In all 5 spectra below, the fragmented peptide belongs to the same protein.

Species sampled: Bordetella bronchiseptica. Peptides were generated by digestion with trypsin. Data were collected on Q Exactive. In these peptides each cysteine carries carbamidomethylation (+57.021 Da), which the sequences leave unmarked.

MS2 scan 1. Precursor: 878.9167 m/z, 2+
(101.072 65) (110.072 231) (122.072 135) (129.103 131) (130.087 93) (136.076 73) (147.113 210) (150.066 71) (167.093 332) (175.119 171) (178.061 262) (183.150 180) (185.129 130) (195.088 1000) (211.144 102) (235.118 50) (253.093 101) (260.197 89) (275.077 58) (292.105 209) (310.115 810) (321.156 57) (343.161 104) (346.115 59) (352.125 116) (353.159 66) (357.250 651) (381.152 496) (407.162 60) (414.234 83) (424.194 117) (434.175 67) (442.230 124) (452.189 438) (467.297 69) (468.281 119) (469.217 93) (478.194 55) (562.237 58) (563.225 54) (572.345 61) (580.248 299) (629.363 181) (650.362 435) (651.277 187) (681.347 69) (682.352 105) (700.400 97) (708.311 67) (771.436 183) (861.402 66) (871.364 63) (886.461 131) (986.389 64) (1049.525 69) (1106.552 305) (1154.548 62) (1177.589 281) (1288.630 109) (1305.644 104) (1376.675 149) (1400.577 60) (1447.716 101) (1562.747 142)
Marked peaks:
101.072,imm Q
110.072,imm H
129.103,y1-H2O
130.087,y1-NH3
136.076,imm Y
147.113,y1
167.093,a2
183.150,internal PL-CO
195.088,b2
211.144,internal PL
253.093,internal HD
260.197,y2
292.105,b3-H2O
310.115,b3
353.159,a4
357.250,y3
381.152,b4
424.194,a5
434.175,b5-H2O
452.189,b5
467.297,y4-H2O
468.281,y4-NH3
562.237,b6-H2O
563.225,b6-NH3
572.345,y5
580.248,b6
629.363,y6
700.400,y7
708.311,b8
771.436,y8
871.364,b9
886.461,y9
986.389,b10
1049.525,y10
1106.552,y11
1177.589,y12
1288.630,y13-NH3
1305.644,y13
1376.675,y14
1400.577,b15
1447.716,y15
1562.747,y16
Peptide: GHDAAQAGYDAAGSQPLK
Confidence: high

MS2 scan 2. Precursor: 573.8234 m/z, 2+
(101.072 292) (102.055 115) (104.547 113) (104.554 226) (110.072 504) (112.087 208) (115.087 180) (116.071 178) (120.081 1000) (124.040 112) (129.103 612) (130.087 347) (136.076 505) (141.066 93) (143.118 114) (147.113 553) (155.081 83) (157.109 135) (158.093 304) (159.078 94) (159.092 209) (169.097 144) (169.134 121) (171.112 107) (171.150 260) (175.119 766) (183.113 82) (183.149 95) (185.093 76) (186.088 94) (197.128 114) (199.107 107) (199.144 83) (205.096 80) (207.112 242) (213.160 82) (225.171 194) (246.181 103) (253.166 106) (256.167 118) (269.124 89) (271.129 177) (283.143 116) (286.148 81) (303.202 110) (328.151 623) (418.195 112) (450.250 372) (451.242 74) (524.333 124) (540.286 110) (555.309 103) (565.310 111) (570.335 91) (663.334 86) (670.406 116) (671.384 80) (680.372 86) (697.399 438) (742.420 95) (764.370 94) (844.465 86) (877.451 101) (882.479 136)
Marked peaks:
101.072,imm Q
112.087,imm R-NH3
120.081,imm F
157.109,y1-H2O
158.093,y1-NH3
175.119,y1
253.166,b2-NH3
283.143,y4^2+
286.148,y2-NH3
450.250,y3
565.310,precursor-NH3^2+
680.372,b6-NH3
697.399,b6
764.370,y6
844.465,b7
877.451,y7
Peptide: RLIAQDFQR
Confidence: high

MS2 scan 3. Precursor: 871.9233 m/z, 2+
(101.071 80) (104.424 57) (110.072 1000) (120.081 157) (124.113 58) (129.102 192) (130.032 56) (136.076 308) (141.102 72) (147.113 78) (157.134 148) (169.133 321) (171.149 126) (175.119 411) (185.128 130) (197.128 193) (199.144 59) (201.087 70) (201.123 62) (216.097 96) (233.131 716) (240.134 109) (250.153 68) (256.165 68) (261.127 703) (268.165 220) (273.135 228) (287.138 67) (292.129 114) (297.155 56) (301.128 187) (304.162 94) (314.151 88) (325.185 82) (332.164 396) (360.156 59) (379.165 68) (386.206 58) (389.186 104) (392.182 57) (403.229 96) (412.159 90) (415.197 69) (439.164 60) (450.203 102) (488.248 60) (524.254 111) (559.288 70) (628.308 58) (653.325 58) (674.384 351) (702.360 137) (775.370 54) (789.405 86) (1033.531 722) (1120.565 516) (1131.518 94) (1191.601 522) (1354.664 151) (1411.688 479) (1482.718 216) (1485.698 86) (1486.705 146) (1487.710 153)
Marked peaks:
120.081,imm F
136.076,imm Y
157.134,internal LA-CO
171.149,internal VV-CO
175.119,y1
185.128,internal LA
197.128,b2-CH4SO
199.144,internal VV
201.123,internal TV
233.131,a2
261.127,b2
268.165,b3-CH4SO
287.138,y2-NH3
292.129,internal AGY
304.162,y2
314.151,b3-H2O
325.185,b4-CH4SO
332.164,b3
360.156,internal PFD
386.206,y3-NH3
389.186,b4
403.229,y3
488.248,b5-CH4SO
559.288,b6-CH4SO
674.384,y6
789.405,y7
1033.531,y9
1120.565,y10
1191.601,y11
1354.664,y12
1411.688,y13
1482.718,y14
Peptide: M[+15.9949]LAGYASPFDATVVER
Confidence: high

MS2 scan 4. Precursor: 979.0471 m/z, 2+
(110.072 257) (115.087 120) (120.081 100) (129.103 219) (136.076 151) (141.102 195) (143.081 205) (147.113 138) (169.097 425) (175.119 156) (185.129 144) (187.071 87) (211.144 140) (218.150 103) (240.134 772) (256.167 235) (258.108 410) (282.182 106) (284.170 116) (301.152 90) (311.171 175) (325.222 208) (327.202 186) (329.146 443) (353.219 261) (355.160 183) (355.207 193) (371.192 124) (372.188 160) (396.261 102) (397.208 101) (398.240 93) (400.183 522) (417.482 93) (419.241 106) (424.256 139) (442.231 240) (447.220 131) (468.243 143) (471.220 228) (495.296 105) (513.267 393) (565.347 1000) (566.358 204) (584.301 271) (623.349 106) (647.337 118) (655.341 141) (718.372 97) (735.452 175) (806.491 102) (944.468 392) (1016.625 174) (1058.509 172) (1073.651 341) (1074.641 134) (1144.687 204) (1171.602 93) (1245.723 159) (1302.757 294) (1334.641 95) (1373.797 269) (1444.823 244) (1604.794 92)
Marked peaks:
110.072,imm H
115.087,a2
129.103,y1-H2O
143.081,b2
147.113,y1
185.129,internal AL
187.071,internal AD
211.144,internal PL
256.167,internal AAL
258.108,b3
282.182,internal PLA
284.170,y2
301.152,a4
327.202,internal AALA
329.146,b4
355.207,y3
371.192,internal DAAL
372.188,a5
400.183,b5
419.241,internal PIAH
513.267,b6
565.347,y5
584.301,b7
655.341,b8
735.452,y7
806.491,y8
1016.625,y10
1073.651,y11
1144.687,y12
1245.723,y13
1302.757,y14
1373.797,y15
1444.823,y16
Peptide: AADAALAAGTAGPLAGIPIAHK
Confidence: high

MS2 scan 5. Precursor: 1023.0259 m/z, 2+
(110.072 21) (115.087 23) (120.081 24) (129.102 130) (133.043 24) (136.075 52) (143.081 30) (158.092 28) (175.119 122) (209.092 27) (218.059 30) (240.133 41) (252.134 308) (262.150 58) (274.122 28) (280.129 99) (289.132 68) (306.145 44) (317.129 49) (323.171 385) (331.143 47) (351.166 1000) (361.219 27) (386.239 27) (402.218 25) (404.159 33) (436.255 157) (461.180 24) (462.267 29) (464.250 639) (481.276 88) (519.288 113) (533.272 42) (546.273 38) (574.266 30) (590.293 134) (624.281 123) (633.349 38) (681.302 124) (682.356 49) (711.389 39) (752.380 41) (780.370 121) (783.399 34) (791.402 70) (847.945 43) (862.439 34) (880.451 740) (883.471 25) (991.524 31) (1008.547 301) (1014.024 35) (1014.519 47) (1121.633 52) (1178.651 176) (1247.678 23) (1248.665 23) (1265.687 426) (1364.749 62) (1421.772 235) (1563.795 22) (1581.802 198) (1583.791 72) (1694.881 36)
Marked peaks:
115.087,internal AA-CO
133.043,imm C(cam)
136.075,imm Y
143.081,internal AA
158.092,y1-NH3
175.119,y1
209.092,b2
218.059,internal CG
240.133,internal PAA
252.134,a3
262.150,y2
274.122,internal LC
280.129,b3
317.129,internal CGV
323.171,a4
331.143,internal LCG
351.166,b4
361.219,y3
386.239,internal SGIK
404.159,internal CGVS
436.255,a5
462.267,y4
464.250,b5
519.288,y5
624.281,b6
633.349,y12^2+
681.302,b7
682.356,y6
711.389,y14^2+
752.380,a8
780.370,b8
783.399,y7
791.402,y15^2+
847.945,y16^2+
862.439,y8-H2O
880.451,y8
883.471,y17^2+
991.524,y9-NH3
1008.547,y9
1014.024,precursor-H2O^2+
1014.519,precursor-NH3^2+
1121.633,y10
1178.651,y11
1247.678,y12-H2O
1248.665,y12-NH3
1265.687,y12
1364.749,y13
1421.772,y14
1563.795,y15-H2O
1581.802,y15
1583.791,b16
1694.881,y16
Peptide: [-17.0265]-QPAALCGVSGIKPTYGTVSR
Confidence: high

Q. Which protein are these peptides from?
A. Glutamyl-tRNA(Gln) amidotransferase subunit A (gatA, Q7WEV1).

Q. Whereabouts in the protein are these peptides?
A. AADAALAAGTAGPLAGIPIAHK (61-82), MLAGYASPFDATVVER (98-113), QPAALCGVSGIKPTYGTVSR (184-203), GHDAAQAGYDAAGSQPLK (260-277), RLIAQDFQR (403-411).

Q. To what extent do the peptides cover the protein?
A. 85 of the 512 residues, or 17%.